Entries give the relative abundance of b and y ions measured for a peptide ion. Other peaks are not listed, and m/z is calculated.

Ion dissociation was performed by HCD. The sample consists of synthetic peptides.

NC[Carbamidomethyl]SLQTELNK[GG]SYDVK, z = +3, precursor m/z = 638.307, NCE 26
{147.1128, 19} [y1]
{246.1812, 52} [y2]
{275.0808, 69} [b2]
{361.2082, 10} [y3]
{362.1129, 9} [b3]
{427.2243, 8} [y6^2]
{475.1969, 5} [b4]
{484.2458, 19} [y7^2]
{524.2715, 12} [y4]
{540.7878, 23} [y8^2]
{603.2555, 9} [b5]
{605.3091, 8} [y9^2]
{611.3035, 45} [y5]
{651.8090, 4} [b10^2]
{655.8329, 37} [y10^2]
{704.3032, 5} [b6]
{719.8622, 29} [y11^2]
{776.4043, 32} [y12^2]
{819.9203, 100} [y13^2]
{833.3458, 8} [b7]
{834.3701, 10} [b13^2]
{853.4414, 17} [y6]
{899.9356, 12} [y14^2]
{946.4299, 4} [b8]
{967.4843, 26} [y7]
{1080.5684, 18} [y8]
{1209.6110, 7} [y9]
{1310.6587, 13} [y10]
{1438.7173, 1} [y11]

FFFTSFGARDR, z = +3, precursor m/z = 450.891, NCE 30
{175.1190, 14} [y1]
{295.1441, 7} [b2]
{361.1906, 2} [y6^2]
{404.7067, 8} [y7^2]
{455.2305, 22} [y8^2]
{528.7647, 100} [y9^2]
{602.2989, 37} [y10^2]
{808.4060, 2} [y7]

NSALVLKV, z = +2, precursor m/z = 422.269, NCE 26
{118.0863, 36} [y1]
{202.0822, 88} [b2]
{246.1812, 75} [y2]
{273.1194, 53} [b3]
{286.2125, 9} [y5^2]
{359.2653, 71} [y3]
{363.7291, 8} [b7^2]
{386.2034, 23} [b4]
{458.3337, 71} [y4]
{485.2718, 14} [b5]
{571.4178, 100} [y5]
{642.4549, 95} [y6]
{729.4869, 49} [y7]

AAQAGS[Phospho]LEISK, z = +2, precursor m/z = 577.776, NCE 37
{143.0815, 56} [b2]
{147.1128, 39} [y1]
{234.1448, 100} [y2]
{271.1401, 47} [b3]
{295.1814, 2} [y5^2]
{342.1772, 8} [b4]
{347.2289, 60} [y3]
{476.2715, 43} [y4]
{589.3555, 18} [y5]
{813.3754, 4} [y7]
{884.4125, 14} [y8]